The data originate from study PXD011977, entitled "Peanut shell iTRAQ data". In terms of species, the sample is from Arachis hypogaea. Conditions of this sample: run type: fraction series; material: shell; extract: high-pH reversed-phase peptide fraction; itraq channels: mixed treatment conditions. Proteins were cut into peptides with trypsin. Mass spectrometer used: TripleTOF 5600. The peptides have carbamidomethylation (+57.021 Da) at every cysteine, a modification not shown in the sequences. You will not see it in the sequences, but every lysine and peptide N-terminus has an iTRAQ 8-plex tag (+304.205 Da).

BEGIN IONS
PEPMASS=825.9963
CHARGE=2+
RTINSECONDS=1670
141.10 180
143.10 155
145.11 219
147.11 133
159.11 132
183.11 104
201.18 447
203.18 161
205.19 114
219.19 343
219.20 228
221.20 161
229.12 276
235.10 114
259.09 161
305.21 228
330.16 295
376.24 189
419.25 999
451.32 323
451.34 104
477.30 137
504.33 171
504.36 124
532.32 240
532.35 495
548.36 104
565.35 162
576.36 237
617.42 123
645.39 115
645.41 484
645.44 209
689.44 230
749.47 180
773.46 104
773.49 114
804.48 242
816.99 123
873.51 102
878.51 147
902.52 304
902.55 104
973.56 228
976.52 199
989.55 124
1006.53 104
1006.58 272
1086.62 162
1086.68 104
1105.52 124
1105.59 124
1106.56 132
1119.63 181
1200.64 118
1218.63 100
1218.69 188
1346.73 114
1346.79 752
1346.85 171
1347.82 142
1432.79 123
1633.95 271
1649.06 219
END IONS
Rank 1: NLIQEALNK
Probability correct: 99%
Other contenders: none
Elemental formula: C59[13C]14H127N19[15N]2O21
Calculated mass: 1649.9926 Da
Error: -8.8 ppm
Share of listed intensity explained: 32%
Bonds covered: 8 of 8
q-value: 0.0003
Peak identities: 451.32 [y(1)+] | 565.35 [y(2)+] | 749.47 [y(4)+] | 878.51 [y(5)+] | 1006.58 [y(6)+] | 419.25 [b(1)+] | 532.35 [b(2)+] | 645.41 [b(3)+] | 773.49 [b(4)+] | 902.52 [b(5)+] | 973.56 [b(6)+] | 1086.62 [b(7)+] | 989.55 [y(6)-NH3+] | 617.42 [a(3)+] | 816.99 [p-H2O++]